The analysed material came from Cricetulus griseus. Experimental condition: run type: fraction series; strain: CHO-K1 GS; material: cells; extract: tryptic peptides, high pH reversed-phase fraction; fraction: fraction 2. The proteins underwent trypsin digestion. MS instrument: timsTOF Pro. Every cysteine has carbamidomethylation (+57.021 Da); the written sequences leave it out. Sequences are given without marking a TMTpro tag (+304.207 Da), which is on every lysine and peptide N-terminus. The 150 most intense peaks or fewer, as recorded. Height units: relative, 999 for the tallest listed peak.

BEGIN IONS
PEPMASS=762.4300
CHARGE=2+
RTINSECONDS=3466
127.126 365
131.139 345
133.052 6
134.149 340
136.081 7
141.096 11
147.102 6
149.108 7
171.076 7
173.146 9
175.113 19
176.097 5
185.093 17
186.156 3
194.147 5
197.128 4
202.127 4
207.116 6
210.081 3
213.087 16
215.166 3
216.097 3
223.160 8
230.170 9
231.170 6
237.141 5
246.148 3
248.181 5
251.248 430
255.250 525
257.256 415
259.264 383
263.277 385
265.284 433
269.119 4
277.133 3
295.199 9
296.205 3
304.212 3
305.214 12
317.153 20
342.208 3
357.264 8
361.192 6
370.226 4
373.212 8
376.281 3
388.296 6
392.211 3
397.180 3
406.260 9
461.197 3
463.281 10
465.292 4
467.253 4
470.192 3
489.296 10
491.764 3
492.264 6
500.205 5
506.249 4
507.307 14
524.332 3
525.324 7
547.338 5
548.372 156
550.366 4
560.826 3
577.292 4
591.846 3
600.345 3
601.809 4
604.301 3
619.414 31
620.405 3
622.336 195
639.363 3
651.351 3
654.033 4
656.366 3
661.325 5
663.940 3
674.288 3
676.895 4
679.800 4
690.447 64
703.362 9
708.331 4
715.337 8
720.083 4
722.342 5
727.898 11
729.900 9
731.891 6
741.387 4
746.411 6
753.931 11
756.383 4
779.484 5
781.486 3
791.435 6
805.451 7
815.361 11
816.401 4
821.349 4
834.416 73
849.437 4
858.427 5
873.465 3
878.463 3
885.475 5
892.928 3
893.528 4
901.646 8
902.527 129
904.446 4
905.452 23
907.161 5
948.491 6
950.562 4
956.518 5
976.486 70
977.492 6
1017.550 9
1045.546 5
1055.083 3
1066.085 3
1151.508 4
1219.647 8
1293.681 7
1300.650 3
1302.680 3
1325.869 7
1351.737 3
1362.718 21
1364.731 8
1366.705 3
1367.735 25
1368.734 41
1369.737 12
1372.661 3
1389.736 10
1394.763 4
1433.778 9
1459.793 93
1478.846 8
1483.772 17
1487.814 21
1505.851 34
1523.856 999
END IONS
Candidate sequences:
1. TTDPDAAPK (confidence 0.99)
Elemental formula: C54[13C]14H112N12[15N]4O22
Calculated mass: 1522.8488 Da
Bond coverage: 6 of 8
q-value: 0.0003
Precursor neutral mass: 1522.845 Da
Order not shown by the fragments: P4-D5, P8-K9
Fragment ions: y2 548.372, y3 619.414, y4 690.447, y6 902.527, y7 1017.550, b1 406.260, b2 507.307, b3 622.336, b5 834.416, b6 905.452, b7 976.486, b2-H2O 489.296, b5-H2O 816.401, a7 948.491, precursor 1523.856, intact tag 305.214, reporter 127.126, reporter 131.139, reporter 134.149, b7 13C 977.492